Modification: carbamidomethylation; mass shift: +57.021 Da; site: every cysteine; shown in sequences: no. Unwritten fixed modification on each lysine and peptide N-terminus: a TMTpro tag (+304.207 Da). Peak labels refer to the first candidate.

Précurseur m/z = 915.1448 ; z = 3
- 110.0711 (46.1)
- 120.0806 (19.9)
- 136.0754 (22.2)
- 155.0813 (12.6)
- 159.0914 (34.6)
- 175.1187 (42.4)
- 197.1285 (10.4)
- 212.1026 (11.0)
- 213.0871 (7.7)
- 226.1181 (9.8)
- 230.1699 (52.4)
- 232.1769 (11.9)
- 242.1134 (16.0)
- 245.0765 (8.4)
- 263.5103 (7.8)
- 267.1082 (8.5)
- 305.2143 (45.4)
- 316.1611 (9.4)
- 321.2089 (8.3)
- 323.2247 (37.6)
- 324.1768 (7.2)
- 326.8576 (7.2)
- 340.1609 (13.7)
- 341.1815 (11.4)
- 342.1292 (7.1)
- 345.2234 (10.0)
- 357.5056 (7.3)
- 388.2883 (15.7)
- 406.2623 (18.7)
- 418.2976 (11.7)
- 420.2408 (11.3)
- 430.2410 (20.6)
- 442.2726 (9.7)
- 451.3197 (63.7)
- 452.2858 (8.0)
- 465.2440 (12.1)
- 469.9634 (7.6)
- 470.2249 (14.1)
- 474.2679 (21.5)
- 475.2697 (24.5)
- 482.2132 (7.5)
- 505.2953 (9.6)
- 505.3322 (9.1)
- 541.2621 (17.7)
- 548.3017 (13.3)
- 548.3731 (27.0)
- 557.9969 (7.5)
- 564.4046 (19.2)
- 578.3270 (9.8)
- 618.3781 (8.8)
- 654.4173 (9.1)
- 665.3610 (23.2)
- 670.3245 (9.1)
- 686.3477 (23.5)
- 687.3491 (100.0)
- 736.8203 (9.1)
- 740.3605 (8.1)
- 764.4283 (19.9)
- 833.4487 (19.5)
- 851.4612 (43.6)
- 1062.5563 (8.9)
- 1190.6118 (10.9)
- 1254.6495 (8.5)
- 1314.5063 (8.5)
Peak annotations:
imm. W: 159.0914
PGG internal: 212.1026
SPG internal: 242.1134
cleaved tag: 305.2143
PGGQ internal: 340.1609
VSPG internal: 341.1815
y1: 451.3197
b1: 465.2440
y2: 564.4046
b2: 578.3270
b3: 665.3610
b4: 764.4283
b5-18: 833.4487
b5: 851.4612
b8: 1062.5563
b9: 1190.6118
y10: 1254.6495
Proposed sequence: CLSVSPGGQWLASGSDDGTLK
Confidence in the match: secure, 99%
Other candidates: nothing close
Modifications: only the fixed ones | Elemental formula: C106[13C]14H193N27[15N]4O39S | Error: -0.7 ppm | Share of listed intensity explained: 32% | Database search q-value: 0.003 | Protein match: Ribosome biogenesis protein BOP1 (Bop1, P97452) | Species: Mus musculus

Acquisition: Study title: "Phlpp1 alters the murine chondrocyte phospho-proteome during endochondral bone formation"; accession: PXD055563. Sample species: Mus musculus. Sample conditions: material: chondrocytes; extract: total protein (unenriched); fraction: 08. Enzyme: trypsin. The spectra were recorded on Orbitrap Fusion Lumos.